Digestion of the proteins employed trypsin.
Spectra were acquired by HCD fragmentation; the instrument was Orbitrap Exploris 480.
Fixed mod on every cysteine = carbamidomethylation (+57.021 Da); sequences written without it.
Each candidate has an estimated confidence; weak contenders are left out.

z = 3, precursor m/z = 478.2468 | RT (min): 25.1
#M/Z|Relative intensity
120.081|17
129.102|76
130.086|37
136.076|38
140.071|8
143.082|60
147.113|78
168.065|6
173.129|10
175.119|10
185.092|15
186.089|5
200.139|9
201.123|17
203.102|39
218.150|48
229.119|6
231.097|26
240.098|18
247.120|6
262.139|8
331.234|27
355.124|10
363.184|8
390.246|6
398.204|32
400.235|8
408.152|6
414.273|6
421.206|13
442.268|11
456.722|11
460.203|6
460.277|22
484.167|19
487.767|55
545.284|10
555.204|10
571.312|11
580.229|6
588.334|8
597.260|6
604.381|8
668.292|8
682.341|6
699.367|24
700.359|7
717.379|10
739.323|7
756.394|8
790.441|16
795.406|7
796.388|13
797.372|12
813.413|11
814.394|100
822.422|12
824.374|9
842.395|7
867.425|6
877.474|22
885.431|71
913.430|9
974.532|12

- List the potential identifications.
  TEIDPSGETLSKR (99%)

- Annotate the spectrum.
  y_9++ 487.767, a_2+ 203.102, b_2+ 231.097, y_8+ 877.474, y_7+ 790.441, y_9+ 974.532, y_10++ 545.284, y_1+ 175.119, y_5+ 604.381, y_3+ 390.246

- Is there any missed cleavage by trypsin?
  1 missed: after K12.